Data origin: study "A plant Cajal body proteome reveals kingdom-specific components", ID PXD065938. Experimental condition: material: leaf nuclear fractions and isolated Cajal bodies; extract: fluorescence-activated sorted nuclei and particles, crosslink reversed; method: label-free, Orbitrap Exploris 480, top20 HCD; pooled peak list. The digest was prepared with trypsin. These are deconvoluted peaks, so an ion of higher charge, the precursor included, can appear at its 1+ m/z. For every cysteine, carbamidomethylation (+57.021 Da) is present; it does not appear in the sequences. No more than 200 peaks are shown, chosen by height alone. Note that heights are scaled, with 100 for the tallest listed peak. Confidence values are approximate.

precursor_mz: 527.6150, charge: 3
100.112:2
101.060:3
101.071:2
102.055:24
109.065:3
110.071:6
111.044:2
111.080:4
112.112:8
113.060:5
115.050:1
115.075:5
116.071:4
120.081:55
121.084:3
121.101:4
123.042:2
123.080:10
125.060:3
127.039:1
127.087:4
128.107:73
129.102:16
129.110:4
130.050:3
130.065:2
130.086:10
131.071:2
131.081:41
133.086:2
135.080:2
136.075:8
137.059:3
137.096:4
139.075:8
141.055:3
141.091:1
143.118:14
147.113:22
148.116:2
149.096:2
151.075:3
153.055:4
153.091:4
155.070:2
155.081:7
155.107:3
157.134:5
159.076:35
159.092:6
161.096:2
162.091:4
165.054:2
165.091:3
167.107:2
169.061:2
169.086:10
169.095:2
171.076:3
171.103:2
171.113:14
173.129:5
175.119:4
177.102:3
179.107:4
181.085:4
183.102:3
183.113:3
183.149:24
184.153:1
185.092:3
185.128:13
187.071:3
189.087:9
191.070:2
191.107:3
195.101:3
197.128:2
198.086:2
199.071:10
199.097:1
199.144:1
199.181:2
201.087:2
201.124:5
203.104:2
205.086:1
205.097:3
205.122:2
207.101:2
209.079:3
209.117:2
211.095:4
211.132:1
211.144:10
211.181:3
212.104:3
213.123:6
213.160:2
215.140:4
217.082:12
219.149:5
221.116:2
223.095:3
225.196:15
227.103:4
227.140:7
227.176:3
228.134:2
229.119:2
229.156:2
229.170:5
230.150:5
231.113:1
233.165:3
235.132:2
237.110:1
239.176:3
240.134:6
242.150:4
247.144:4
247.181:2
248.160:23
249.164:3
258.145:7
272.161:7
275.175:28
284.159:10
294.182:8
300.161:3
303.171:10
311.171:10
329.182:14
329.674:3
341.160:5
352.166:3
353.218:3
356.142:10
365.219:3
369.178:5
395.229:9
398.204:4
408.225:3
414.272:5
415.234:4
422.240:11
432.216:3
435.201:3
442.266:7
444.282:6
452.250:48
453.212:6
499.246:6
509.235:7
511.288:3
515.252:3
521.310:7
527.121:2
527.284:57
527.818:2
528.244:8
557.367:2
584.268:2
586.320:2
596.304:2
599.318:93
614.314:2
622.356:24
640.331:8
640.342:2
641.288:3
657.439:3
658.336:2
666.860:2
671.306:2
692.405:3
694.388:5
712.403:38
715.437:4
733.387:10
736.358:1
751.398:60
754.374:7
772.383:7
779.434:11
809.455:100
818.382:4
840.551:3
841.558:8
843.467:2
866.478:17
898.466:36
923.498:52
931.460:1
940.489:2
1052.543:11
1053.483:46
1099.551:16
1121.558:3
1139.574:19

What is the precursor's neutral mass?
1579.823 Da, from (m/z − 1.00728) × 3.

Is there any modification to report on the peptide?
No, nothing to report.

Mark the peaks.
147.113 = y1, 248.160 = y2, 395.229 = y3, 452.250 = y4, 599.318 = y5, 300.161 = y5^2+, 712.403 = y6, 809.455 = y7, 866.478 = y8, 923.498 = y9, 1052.543 = y10, 1139.574 = y11, 159.076 = b2, 272.161 = b3, 329.182 = b4, 442.266 = b5, 658.336 = b7, 772.383 = b9, 129.102 = y1-H2O, 130.086 = y1-NH3, 230.150 = y2-H2O, 116.071 = y2-NH3^2+, 694.388 = y6-H2O, 1121.558 = y11-H2O, 311.171 = b4-H2O, 511.288 = b6-H2O, 640.331 = b7-H2O, 754.374 = b9-H2O, 131.081 = a2, 414.272 = a5, 115.050 = internal GG, 127.087 = internal GP-CO, 143.118 = internal LG-CO, 155.081 = internal GP, 157.134 = internal AL-CO, 169.061 = internal EG-H2O, 171.113 = internal LG, 173.129 = internal LS-CO, 177.102 = internal FG-CO, 183.113 = internal LS-H2O, 183.149 = internal PL-CO, 185.128 = internal AL, 187.071 = internal EG, 189.087 = internal SE-CO, 199.071 = internal SE-H2O, 201.124 = internal LS, 205.097 = internal FG, 211.144 = internal PL, 212.104 = internal GGP, 217.082 = internal SE, 240.134 = internal GLS-H2O, 242.150 = internal ALG, 258.145 = internal GLS, 352.166 = internal FGF, 415.234 = internal GPLF, 453.212 = internal FGFT, 102.055 = immonium E, 120.081 = immonium F, 121.084 = immonium F M+1, 148.116 = y1 M+1, 184.153 = internal PL-CO M+1, 249.164 = y2 M+1

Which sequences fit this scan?
* SALGLSEGGPLFGFTK | 99%

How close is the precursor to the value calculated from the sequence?
The m/z calculates to 527.6155, so the error is -0.9 ppm.

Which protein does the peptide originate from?
Photosystem II 22 kDa protein, chloroplastic (LOC104222329, A0A1U7WB20, Nicotiana sylvestris), residues 186 to 201 (other genes whose proteins hold it: 2).